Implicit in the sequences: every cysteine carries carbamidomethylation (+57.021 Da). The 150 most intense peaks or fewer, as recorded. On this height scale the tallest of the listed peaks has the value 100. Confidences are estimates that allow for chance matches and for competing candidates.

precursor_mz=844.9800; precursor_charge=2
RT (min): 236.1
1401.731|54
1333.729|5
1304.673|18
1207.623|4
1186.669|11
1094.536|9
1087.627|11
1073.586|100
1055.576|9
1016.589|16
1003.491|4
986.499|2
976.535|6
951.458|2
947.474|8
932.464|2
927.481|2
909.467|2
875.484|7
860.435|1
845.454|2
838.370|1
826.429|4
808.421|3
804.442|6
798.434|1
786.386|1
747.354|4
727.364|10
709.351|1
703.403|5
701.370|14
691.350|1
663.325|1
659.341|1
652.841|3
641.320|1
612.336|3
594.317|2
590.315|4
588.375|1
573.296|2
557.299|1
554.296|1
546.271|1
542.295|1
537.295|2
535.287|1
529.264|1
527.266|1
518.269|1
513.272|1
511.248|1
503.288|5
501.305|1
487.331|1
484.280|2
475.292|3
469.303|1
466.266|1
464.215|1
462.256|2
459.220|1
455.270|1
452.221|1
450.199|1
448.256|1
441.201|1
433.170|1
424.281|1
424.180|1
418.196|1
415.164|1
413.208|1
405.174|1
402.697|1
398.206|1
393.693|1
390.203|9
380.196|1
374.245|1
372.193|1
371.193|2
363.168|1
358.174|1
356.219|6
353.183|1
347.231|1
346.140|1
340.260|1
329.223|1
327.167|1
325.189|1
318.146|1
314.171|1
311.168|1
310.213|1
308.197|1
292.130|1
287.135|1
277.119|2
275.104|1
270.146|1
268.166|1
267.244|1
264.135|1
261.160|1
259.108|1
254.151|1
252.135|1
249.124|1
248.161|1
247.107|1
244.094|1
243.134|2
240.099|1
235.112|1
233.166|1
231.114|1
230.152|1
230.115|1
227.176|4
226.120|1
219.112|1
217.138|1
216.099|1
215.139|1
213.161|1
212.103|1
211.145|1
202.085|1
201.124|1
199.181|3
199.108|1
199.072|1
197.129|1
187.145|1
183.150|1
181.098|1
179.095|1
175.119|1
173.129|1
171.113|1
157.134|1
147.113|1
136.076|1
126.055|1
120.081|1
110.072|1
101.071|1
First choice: ILEFLPTATLQDVTK (confidence 0.99)
Formula: C78H129N17O24
Calculated mass: 1687.9396 Da
Precursor error: +3.4 ppm
Share of listed intensity explained: 49%
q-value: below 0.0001
Protein: SAG-related sequence protein SRS22I (TGRH88_031950, A0A7J6KA88)
Protein positions: 140-154
Organism: Toxoplasma gondii
Measured neutral mass: 1687.945 Da
Fragment assignments:
y1 147.113
y2 248.161
y3 347.231
y4 462.256
y5 590.315
y6 703.403
y7 804.442
y8 875.484
y9 976.535
y10 1073.586
y10(2+) 537.295
y11 1186.669
y12 1333.729
b2 227.176
b3 356.219
b4 503.288
y2-H2O 230.152
y10-H2O 1055.576
a2 199.181
a4 475.292
internal-PT-CO 171.113
internal-VT-CO 173.129
internal-PT-H2O 181.098
internal-LP-CO 183.150
internal-TL-CO 187.145
internal-TL-H2O 197.129
internal-PT 199.108
internal-VT 201.124
internal-LP 211.145
internal-TL 215.139
internal-QD-CO 216.099
internal-FL-CO 233.166
internal-LE 243.134
internal-QD 244.094
internal-EF-CO 249.124
internal-PTA-H2O 252.135
internal-EF-H2O 259.108
internal-FL 261.160
internal-PTA 270.146
internal-EF 277.119
internal-PTAT 371.193
internal-LEF-H2O 372.193
internal-LEF 390.203
internal-PTATL 484.280
internal-PTATLQ 612.336
immonium Q 101.071
immonium F 120.081
Further peaks fit a co-eluting peptide: QYASLTGTQALPPLFSLGYHQSR, 3+, precursor 845.77. Ions: y1 175.119, b2 292.130, b3 363.168, b4 450.199, y4 527.266, y6 747.354, y7 860.435, y8 947.474, y9 1094.536, y10 1207.623, y11 1304.673, y12 1401.731

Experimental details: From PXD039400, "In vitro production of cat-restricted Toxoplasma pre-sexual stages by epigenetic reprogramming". Organisms in this study: Homo sapiens and Toxoplasma gondii RH. Recorded for this sample: strain: RH AP2XII-1 mAID / AP2XI-2 mAID; material: infected human foreskin fibroblast cells; genotype: AP2XII-1 and AP2XI-2 conditional double knockdown (auxin-inducible degron); treatment: indole-3-acetic acid (AP2 depletion); time: 48 h; medium: DMEM with 10% fetal bovine serum. Cleaved with trypsin. The data come from Q Exactive HF.